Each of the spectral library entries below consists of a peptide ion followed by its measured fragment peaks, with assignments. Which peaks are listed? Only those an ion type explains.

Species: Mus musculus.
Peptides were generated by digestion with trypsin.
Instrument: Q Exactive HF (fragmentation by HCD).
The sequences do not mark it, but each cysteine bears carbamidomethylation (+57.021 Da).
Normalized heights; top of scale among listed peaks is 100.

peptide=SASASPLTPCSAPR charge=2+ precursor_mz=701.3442
[131.081, 7] a2
[159.077, 22] b2
[175.118, 11] y1
[183.148, 5] internal-PL-CO
[211.144, 7] internal-PL
[215.137, 4] internal-LT
[228.099, 18] b3-H2O
[246.108, 18] b3
[255.143, 8] y2-NH3
[272.170, 12] y2
[299.134, 14] b4-H2O
[312.189, 10] internal-PLT
[343.206, 15] y3
[386.164, 12] b5-H2O
[404.176, 7] b5
[490.751, 8] y9-H2O++
[499.759, 19] y9++
[534.763, 4] y10-NH3++
[543.270, 4] y10++
[687.325, 47] y6
[692.346, 16] precursor-H2O++
[692.836, 11] precursor-NH3++
[788.376, 19] y7
[998.505, 100] y9
[1085.542, 27] y10
[1156.556, 7] y11
ID confidence: 99%

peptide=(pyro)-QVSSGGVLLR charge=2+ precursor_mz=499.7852
[72.081, 13] imm. V
[86.097, 31] imm. L/I
[175.119, 39] y1
[183.112, 36] a2
[211.108, 13] b2
[288.203, 37] y2
[298.139, 16] b3
[367.160, 12] b4-H2O
[385.728, 8] y8-H2O++
[401.287, 64] y3
[424.186, 11] b5-H2O
[557.377, 40] y5
[614.398, 100] y6
[701.428, 42] y7
[788.461, 13] y8
ID confidence: 99%